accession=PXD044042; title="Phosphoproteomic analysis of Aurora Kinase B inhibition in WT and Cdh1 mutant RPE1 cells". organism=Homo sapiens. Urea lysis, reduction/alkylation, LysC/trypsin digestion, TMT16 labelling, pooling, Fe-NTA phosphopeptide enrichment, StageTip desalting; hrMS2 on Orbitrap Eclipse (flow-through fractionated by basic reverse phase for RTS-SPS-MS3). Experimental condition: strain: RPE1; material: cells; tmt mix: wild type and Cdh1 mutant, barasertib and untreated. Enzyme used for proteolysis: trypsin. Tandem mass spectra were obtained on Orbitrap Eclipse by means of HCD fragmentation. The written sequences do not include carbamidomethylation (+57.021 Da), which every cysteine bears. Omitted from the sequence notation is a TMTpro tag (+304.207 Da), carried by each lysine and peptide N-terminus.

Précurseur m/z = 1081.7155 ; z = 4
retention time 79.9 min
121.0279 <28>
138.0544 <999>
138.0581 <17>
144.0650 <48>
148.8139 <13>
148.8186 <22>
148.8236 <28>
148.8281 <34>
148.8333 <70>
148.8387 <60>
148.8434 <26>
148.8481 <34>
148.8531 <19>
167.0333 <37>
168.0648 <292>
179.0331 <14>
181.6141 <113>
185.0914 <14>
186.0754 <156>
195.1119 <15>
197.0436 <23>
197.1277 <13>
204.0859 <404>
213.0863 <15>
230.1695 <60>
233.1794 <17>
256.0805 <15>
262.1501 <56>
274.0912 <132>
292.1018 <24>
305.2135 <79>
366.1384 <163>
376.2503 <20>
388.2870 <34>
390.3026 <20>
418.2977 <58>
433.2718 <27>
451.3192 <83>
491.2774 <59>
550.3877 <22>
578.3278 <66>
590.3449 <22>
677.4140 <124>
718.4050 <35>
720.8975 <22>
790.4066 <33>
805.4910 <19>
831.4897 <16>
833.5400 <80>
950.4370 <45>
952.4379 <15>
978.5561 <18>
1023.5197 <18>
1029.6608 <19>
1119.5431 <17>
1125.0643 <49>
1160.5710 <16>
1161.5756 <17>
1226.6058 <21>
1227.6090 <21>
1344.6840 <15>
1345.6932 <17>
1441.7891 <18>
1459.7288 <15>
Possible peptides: unassigned